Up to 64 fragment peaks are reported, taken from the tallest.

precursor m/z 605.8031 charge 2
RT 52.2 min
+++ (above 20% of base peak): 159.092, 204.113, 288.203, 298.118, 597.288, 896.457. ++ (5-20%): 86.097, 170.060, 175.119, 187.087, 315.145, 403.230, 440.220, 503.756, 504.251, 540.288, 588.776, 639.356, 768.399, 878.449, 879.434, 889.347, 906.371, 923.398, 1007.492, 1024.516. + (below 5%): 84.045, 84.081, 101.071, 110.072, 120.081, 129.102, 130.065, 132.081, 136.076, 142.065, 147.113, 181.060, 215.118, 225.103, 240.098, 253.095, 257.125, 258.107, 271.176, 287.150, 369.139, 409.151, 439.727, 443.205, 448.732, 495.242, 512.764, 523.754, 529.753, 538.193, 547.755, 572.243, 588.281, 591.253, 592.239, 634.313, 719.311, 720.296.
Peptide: WQQEVHDIR, very strong
Calculated mass: 1209.5891 Da
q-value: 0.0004
Residues the ladder does not order: none
Peak identities: {"175.119": "y1", "288.203": "y2", "403.230": "y3", "540.288": "y4", "639.356": "y5", "768.399": "y6", "896.457": "y7", "448.732": "y7^2+", "1024.516": "y8", "512.764": "y8^2+", "315.145": "b2", "443.205": "b3", "572.243": "b4", "923.398": "b7", "271.176": "y2-17", "878.449": "y7-18", "879.434": "y7-17", "439.727": "y7-18^2+", "440.220": "y7-17^2+", "1007.492": "y8-17", "503.756": "y8-18^2+", "504.251": "y8-17^2+", "298.118": "b2-17", "906.371": "b7-17", "287.150": "a2", "597.288": "precursor-17^2+", "240.098": "int. QE-18", "253.095": "int. HD", "257.125": "int. QQ", "258.107": "int. QE", "84.045": "immonium E-18", "86.097": "immonium L/I", "101.071": "immonium Q", "110.072": "immonium H", "159.092": "immonium W"}

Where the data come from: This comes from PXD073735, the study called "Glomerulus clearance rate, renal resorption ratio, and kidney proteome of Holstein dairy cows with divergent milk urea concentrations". The sample material stems from Bos taurus. Sample conditions: strain: German Holstein; material: kidney cortex and medulla; medium: total mixed ration, 15% crude protein. Enzyme used for proteolysis: trypsin. Acquisition instrument: Q Exactive HF.